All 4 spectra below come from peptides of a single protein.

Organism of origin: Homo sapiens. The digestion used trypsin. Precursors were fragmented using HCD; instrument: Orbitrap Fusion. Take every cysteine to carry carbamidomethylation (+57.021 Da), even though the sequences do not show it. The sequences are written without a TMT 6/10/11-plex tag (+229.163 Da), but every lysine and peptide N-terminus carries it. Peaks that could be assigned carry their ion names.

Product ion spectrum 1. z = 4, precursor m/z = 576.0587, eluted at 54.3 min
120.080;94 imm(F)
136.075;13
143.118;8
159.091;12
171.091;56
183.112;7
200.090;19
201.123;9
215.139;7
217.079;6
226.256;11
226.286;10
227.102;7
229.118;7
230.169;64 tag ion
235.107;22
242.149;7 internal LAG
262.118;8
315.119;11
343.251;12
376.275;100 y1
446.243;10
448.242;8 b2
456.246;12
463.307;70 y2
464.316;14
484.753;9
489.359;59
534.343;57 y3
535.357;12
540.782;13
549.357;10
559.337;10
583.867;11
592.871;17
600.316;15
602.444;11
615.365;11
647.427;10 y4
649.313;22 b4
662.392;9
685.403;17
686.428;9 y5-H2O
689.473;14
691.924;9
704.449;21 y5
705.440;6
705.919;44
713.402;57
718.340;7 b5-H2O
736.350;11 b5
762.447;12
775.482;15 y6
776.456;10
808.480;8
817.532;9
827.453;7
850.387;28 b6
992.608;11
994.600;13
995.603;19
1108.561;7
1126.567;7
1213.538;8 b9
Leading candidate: MSSNSNFSEVTLAGLASK
Chance of being right: 0.99
Not ruled out: -

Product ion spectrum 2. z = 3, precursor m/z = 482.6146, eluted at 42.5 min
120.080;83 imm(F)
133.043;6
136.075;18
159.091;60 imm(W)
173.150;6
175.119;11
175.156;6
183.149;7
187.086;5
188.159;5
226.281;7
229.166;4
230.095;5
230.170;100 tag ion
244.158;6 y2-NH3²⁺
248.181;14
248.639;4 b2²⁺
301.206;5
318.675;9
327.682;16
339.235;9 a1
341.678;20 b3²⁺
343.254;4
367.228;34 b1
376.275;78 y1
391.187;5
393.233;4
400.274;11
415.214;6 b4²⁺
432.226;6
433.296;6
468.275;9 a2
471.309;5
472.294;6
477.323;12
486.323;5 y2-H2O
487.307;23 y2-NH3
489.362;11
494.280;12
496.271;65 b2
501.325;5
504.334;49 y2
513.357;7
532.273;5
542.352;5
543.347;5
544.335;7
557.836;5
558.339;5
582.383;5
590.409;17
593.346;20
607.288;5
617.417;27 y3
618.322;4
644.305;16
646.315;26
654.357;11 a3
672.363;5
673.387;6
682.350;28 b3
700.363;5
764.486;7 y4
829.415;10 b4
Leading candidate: HEWFLQK
Chance of being right: 0.99
Not ruled out: -

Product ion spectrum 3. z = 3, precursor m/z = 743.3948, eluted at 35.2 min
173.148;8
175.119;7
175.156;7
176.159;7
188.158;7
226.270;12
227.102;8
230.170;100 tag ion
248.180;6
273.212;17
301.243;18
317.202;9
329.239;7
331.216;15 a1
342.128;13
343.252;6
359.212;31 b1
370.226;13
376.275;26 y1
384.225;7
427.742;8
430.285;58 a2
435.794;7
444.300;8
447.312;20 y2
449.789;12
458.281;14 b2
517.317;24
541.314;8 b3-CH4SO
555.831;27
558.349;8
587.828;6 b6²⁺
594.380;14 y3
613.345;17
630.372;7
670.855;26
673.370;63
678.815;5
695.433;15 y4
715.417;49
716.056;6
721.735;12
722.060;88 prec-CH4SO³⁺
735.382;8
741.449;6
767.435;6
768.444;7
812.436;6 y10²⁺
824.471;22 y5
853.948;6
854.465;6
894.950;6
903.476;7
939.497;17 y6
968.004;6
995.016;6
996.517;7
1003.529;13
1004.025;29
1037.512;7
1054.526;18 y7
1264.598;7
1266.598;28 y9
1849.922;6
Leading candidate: EVM(+15.99)KPDDDETFAK
Chance of being right: 0.99
Not ruled out: -

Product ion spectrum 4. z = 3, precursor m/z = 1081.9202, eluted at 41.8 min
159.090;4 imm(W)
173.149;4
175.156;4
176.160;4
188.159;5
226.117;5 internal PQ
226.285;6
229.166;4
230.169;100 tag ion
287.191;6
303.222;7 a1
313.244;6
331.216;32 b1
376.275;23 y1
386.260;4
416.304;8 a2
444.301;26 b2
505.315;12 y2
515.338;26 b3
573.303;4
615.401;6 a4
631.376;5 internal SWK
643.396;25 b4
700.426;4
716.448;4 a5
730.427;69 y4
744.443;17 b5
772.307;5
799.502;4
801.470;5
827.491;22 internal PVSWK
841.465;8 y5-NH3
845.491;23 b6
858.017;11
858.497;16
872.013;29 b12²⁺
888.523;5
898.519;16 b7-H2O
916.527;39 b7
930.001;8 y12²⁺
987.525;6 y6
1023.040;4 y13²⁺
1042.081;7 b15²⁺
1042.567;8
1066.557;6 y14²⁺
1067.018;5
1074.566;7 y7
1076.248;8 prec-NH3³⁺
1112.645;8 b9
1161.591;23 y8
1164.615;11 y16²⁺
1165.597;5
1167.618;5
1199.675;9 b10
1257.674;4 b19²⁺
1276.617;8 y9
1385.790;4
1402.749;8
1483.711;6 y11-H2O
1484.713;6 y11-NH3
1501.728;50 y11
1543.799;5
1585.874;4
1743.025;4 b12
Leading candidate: TIAQTTAPVSWKPQDSSEQPQEK
Chance of being right: 0.99
Not ruled out: -

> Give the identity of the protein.
Supervillin (SVIL, O95425).